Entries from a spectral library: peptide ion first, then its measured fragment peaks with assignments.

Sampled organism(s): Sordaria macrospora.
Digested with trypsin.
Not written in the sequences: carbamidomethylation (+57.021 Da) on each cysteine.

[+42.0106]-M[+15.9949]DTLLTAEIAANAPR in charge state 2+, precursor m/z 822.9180
120.080	3	?
126.462	2	?
126.471	1	?
129.102	1	?
136.076	11	?
143.118	1	?
145.098	1	int. TA-28
159.091	1	?
162.058	1	a1
171.077	2	?
173.092	5	int. TA
175.119	6	y1
182.081	5	?
183.149	2	?
185.165	2	?
189.087	4	int. DT-28
190.053	52	b1
211.143	2	?
213.159	2	?
215.139	5	int. TL
217.081	6	int. DT
253.117	1	?
255.145	6	y2-17
272.171	25	y2
274.556	1	?
294.180	7	?
298.604	1	?
301.784	4	?
305.080	7	b2
312.154	5	?
312.192	2	?
326.962	1	?
328.218	1	?
342.131	2	b3-64
343.209	13	y3
360.123	4	?
361.151	5	?
362.101	11	?
362.150	1	?
370.103	1	?
378.131	4	a3
382.688	1	?
388.117	83	b3-18
389.128	6	?
390.148	6	?
405.209	1	?
406.127	64	b3
427.209	2	?
446.226	2	?
457.253	14	y4
460.180	12	?
473.207	6	?
475.182	3	?
491.216	2	a4
501.201	74	b4-18
519.211	54	b4
528.289	36	y5
599.326	41	y6
614.276	3	b5-18
632.296	21	b5
712.405	38	y7
715.332	14	b6-18
731.338	2	?
733.342	8	b6
786.361	9	b7-18
787.378	11	?
825.447	4	?
841.448	54	y8
855.454	2	?
889.352	3	?
896.457	2	?
912.491	50	y9
916.404	3	?
939.470	2	?
970.509	2	?
995.517	3	y10-18
996.508	7	y10-17
1013.536	100	y10
1039.544	3	?
1082.561	3	?
1108.600	3	y11-18
1109.606	11	y11-17
1110.592	6	?
1126.619	71	y11
1131.498	3	?
1222.709	3	?
1239.695	6	y12
1240.709	18	?
1335.653	3	?
1336.681	2	?
1341.747	4	?
1456.763	7	?
Confidence in the match: high, 99%

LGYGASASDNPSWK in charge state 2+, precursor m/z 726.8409
101.071	3	?
102.056	1	?
110.072	2	?
120.081	1	?
126.466	1	?
126.481	1	?
127.087	2	?
129.102	7	y1-18
130.086	5	y1-17
132.102	2	?
136.076	100	immonium Y
143.118	3	a2
147.113	8	y1
159.078	2	int. AS
159.091	10	immonium W
171.113	11	b2
173.128	2	?
175.119	2	?
185.130	1	?
185.165	9	?
187.107	2	?
193.097	12	int. GY-28
197.128	5	?
201.124	3	?
213.159	4	?
216.097	3	int. GAS
219.112	4	?
219.134	6	?
221.092	20	int. GY
238.118	1	?
240.134	1	?
242.149	5	?
244.164	1	?
247.107	6	?
257.124	2	?
261.158	1	?
271.175	1	?
278.113	19	int. GYG
283.110	5	?
289.154	3	?
292.130	6	int. YGA
299.169	5	?
304.126	2	?
311.169	1	?
316.128	1	?
316.165	4	b3-18
321.155	9	?
333.192	10	y2
334.176	4	b3
346.176	1	?
349.149	12	int. GYGA
355.231	1	?
360.193	8	?
361.149	3	?
363.203	2	a4
391.196	4	b4
408.190	1	y7-18^2
417.212	8	?
418.174	3	?
420.223	2	y3
434.240	11	a5
443.190	5	?
462.240	3	b5
475.170	1	?
486.243	1	?
487.224	2	y9-18^2
489.206	1	?
489.278	3	?
517.277	42	y4
521.264	2	?
531.255	4	b6-18
557.268	1	?
602.294	2	b7-18
604.301	2	?
614.287	3	y5-17
631.321	21	y5
661.300	2	y13-18^2
717.838	3	parent-18^2
719.323	2	?
740.298	2	?
746.343	13	y6
806.108	1	?
815.370	2	y7-18
820.359	2	?
833.376	48	y7
834.359	6	?
904.416	39	y8
918.385	1	b10-18
933.416	2	?
935.403	1	?
955.406	1	?
973.422	5	?
991.449	79	y9
1020.460	2	?
1062.486	25	y10
1101.489	6	y11-18
1119.505	58	y11
1150.514	1	?
1282.559	5	y12
1339.580	7	y13
Confidence in the match: high, 99%

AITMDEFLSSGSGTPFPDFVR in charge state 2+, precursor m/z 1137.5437
157.131	9	a2
168.556	2	?
175.118	14	y1
175.278	2	?
185.129	4	b2
205.098	2	int. TM-28
209.094	2	?
233.095	4	int. TM
245.075	4	int. DE
247.073	2	int. MD
268.164	9	b3-18
274.186	3	y2
277.118	2	int. EF
286.175	12	b3
316.113	2	?
348.121	13	int. TMD
366.861	2	?
376.119	4	int. MDE
392.143	7	int. DEF
421.254	32	y3
459.159	3	?
461.221	2	?
469.225	2	?
477.162	4	int. TMDE
514.228	2	b5-18
519.259	3	y4-17
523.183	2	int. MDEF
530.185	3	?
532.242	4	b5
545.239	2	?
588.218	2	?
606.221	3	?
616.302	3	y5-17
624.232	5	?
633.336	59	y5
643.274	6	b6-18
661.286	7	b6
677.256	11	?
695.273	4	?
737.324	5	?
790.338	19	b7-18
808.354	10	b7
860.426	4	y7-17
877.455	100	y7
904.432	3	?
921.428	6	b8
978.496	7	y8
1035.524	29	y9
1059.461	3	?
1122.549	21	y10
1179.574	63	y11
1248.569	3	?
1249.584	4	y12-17
1266.606	50	y12
1318.628	3	?
1335.617	11	y13-18
1353.641	98	y13
1355.629	3	?
1449.709	5	y14-17
1466.730	48	y14
1613.770	6	y15
1614.799	29	?
1743.810	10	?
1857.833	14	y17
2022.915	3	?
2089.936	3	y19
Confidence in the match: high, 99%

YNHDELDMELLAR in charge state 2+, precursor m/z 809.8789
112.086	2	immonium R-17
129.103	5	?
136.076	15	immonium Y
156.077	2	?
158.092	4	y1-17
175.118	20	y1
204.133	4	?
233.091	6	?
235.082	6	?
235.103	6	?
246.156	9	y2
250.117	2	a2
252.108	8	int. NH
253.093	30	int. HD
261.086	7	b2-17
263.102	3	?
278.113	5	b2
280.103	4	?
338.133	5	?
342.213	1	y3-17
354.150	1	?
359.240	8	y3
364.124	4	int. HDE-18
367.135	3	int. NHD
370.147	2	?
380.134	2	?
382.135	8	int. HDE
387.178	2	a3
397.161	13	b3-18
398.145	15	b3-17
415.172	23	b3
423.222	2	?
430.229	10	?
457.253	2	?
461.200	1	?
462.128	2	?
472.323	17	y4
485.248	4	?
513.172	12	b4-17
513.275	8	?
517.259	4	?
530.198	16	b4
601.367	9	y5
610.246	7	?
614.220	2	?
624.210	2	?
642.217	10	b5-17
659.241	11	b5
662.821	9	?
671.325	27	y11^2
671.828	100	?
702.312	1	?
702.812	10	?
711.824	5	?
719.833	3	y12-17^2
720.333	8	?
723.410	7	?
728.338	5	?
728.847	21	?
732.406	42	y6
733.831	4	?
734.320	5	?
744.329	2	a6
755.299	3	b6-17
772.321	4	b6
783.846	2	?
784.341	5	?
792.349	1	?
792.857	34	?
793.342	2	?
801.376	10	?
801.865	52	?
847.433	43	y7
852.303	2	?
870.316	7	b7-17
887.351	7	b7
925.523	3	?
926.540	8	?
927.531	4	?
960.516	38	y8
971.513	1	?
984.393	2	?
991.323	2	?
1071.550	8	y9-18
1089.556	50	y9
1091.575	2	?
1130.405	2	b9-17
1147.431	3	b9
1148.434	4	b9 13C
1187.561	7	y10-17
1204.587	79	y10
1205.590	82	y10 13C
1206.570	5	?
1215.563	4	?
1261.518	3	?
1341.647	12	y11
1342.650	20	y11 13C
1374.603	2	?
1421.637	17	?
1445.608	2	?
Confidence in the match: high, 99%

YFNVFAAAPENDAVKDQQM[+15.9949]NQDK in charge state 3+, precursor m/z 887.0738
186.118	17	?
191.118	2	int. FA-28
214.119	8	int. NV
216.098	5	?
219.113	10	int. FA
227.102	5	int. PE
230.081	5	?
251.102	3	?
262.116	9	int. FN
279.097	12	?
283.144	44	a2
290.149	17	int. FAA
295.128	7	?
311.138	36	b2
315.167	3	?
333.189	4	?
341.146	4	int. PEN
361.187	17	int. FNV
363.166	3	?
378.166	10	?
397.186	2	a3
425.181	55	b3
432.222	2	int. NVFA
447.187	2	?
456.172	15	int. PEND
463.231	3	?
479.230	6	?
486.233	3	y4-18
493.192	2	?
496.256	12	a4
503.258	2	?
504.241	7	y4
524.250	13	b4
527.210	10	int. PENDA
587.277	2	y5-64
609.262	3	?
626.287	16	?
631.319	4	?
643.313	3	?
651.271	5	y5
671.315	4	b5
697.323	4	?
698.316	3	?
725.325	3	b6-17
740.320	5	?
742.357	4	b6
762.313	3	y6-17
779.334	5	y6
815.839	2	?
826.384	3	?
839.383	2	?
843.399	3	y7-64
851.373	3	?
856.897	11	?
869.406	7	?
879.378	3	?
888.898	15	?
890.364	3	y7-17
891.924	5	?
892.415	10	?
907.397	7	y7
908.389	3	?
958.424	6	y8-64
960.423	4	?
963.939	3	?
986.437	3	y18-17^2
986.922	3	?
996.417	3	?
1022.421	17	y8
1028.458	2	?
1037.484	2	?
1069.478	8	b19-18^2
1086.516	7	y9-64
1118.518	5	?
1150.515	20	y9
1175.528	4	?
1185.573	5	?
1206.550	3	b11-18
1230.572	2	?
1249.572	5	y10
1256.599	6	?
1263.572	4	?
1320.618	8	y11
1464.647	3	?
1549.658	3	?
1549.686	7	y13
1550.661	3	?
1694.762	11	?
1711.778	49	y15-64
1758.769	17	y15-17
1775.790	100	y15
1828.786	3	?
1846.819	41	y16
1853.846	17	?
1900.831	4	y17-17
1917.858	42	y17
1924.882	14	?
1988.890	48	y18
2071.978	31	y19-64
2135.964	63	y19
Confidence in the match: high, 99%